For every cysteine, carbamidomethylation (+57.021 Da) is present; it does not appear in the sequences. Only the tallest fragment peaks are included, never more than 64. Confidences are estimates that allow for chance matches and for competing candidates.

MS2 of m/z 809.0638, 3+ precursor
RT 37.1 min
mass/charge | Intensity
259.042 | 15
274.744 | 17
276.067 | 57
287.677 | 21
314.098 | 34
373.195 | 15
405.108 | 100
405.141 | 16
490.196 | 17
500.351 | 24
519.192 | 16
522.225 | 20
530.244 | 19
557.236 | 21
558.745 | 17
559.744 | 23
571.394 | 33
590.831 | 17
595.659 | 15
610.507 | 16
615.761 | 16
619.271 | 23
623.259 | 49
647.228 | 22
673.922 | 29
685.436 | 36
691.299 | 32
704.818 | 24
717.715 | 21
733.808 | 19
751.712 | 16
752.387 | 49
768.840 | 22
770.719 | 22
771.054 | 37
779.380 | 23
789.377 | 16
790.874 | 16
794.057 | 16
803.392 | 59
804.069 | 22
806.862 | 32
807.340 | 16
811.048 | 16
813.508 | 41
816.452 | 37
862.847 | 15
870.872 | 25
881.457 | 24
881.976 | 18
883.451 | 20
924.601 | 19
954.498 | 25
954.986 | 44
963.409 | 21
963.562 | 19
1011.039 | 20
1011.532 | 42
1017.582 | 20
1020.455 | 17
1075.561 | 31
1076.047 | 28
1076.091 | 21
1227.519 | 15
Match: N(+0.98)CELFEKHGEYGFQNALIVR (prob. 99%)
Modified residues: deamidation on N1
Elemental formula: C108H161N29O33S
Calculated monoisotopic mass: 2424.1532 Da
Intensity explained: 48%
Cleavages seen: 13 of 19
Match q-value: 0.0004
Observed mass: 2424.170 Da
Residues the ladder does not order: F5-E6, H8-G9, G12-F13, L17-R20
Fragment annotation: 500.351 (y4) | 571.394 (y5) | 685.436 (y6) | 813.508 (y7) | 1017.582 (y9) | 590.831 (y10++) | 752.387 (y13++) | 816.452 (y14++) | 954.498 (y16++) | 1011.039 (y17++) | 1075.561 (y18++) | 770.719 (y19+++) | 276.067 (b2) | 405.108 (b3) | 558.745 (b9++) | 623.259 (b10++) | 870.872 (b14++) | 963.409 (b16++) | 259.042 (b2-NH3) | 1227.519 (b10-H2O) | 803.392 (p-NH3+++) | 771.054 (y19+++ iso1) | 1011.532 (y17++ iso1)

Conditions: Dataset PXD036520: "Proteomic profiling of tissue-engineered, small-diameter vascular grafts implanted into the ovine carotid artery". This one is from Ovis aries. Cleaved with trypsin. Spectra were acquired on timsTOF Pro.